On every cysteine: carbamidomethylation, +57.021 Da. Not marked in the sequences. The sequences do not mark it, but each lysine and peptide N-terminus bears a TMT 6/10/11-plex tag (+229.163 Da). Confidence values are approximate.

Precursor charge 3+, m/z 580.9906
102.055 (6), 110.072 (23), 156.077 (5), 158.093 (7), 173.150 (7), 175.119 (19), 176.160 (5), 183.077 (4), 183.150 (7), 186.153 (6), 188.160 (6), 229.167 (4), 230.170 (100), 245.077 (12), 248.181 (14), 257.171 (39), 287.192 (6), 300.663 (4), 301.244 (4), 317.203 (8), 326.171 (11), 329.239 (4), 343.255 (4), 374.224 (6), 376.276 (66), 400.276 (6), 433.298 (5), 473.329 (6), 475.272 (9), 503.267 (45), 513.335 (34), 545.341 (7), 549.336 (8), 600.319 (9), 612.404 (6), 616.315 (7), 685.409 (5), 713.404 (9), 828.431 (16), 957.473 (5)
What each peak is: 376.276 [y1 +K], 513.335 [y2 +H], 257.171 [y2^2+], 612.404 [y3 +V], 317.203 [b1 +S], 374.224 [b2 +G], 503.267 [b3 +E], 600.319 [b4 +P], 713.404 [b5 +I], 828.431 [b6 +D], 957.473 [b7 +E], 475.272 [a3], 685.409 [a5], 245.077 [internal-DE], 326.171 [internal-PID], 102.055 [imm E], 110.072 [imm H], 230.170 [tag ion]
Best candidate: SGEPIDEATVHK (very high, 99%)
Calculated monoisotopic mass: 1739.9460 Da
Intensity explained: 74%
Bonds covered: 10 of 11

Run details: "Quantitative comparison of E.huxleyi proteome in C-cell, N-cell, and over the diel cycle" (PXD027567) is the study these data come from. Biological source: Emiliania huxleyi. The protease used was trypsin. Recorded with HCD fragmentation (instrument: Q Exactive HF).